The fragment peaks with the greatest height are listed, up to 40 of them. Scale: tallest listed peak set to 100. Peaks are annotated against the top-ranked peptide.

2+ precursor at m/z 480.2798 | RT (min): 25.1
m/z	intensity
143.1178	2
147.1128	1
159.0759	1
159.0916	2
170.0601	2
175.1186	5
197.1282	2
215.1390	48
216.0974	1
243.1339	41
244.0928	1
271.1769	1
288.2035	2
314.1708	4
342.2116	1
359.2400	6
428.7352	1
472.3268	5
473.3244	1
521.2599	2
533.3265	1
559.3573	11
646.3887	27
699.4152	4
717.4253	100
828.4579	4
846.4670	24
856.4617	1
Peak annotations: 175.1186 = y1 | 288.2035 = y2 | 359.2400 = y3 | 472.3268 = y4 | 559.3573 = y5 | 646.3887 = y6 | 717.4253 = y7 | 846.4670 = y8 | 243.1339 = b2 | 314.1708 = b3 | 271.1769 = y2-NH3 | 342.2116 = y3-NH3 | 699.4152 = y7-H2O | 828.4579 = y8-H2O | 215.1390 = a2 | 159.0759 = internal AS
Best hit: LEASSLALR
How sure: confident, 99%
Modified residues: none | Formula: C41H74N12O14 | Error: +0.3 ppm | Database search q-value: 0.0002 | Neutral mass: 958.545 Da | Residues the ladder does not order: none

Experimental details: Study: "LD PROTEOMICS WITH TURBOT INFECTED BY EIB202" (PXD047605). The material is from Scophthalmus maximus. Sample details: material: liver lipid droplets; time: 48 hours post-injection; treatment: PBS injection (control). Digestion protease: trypsin. Spectra were recorded on Q Exactive HF using HCD fragmentation.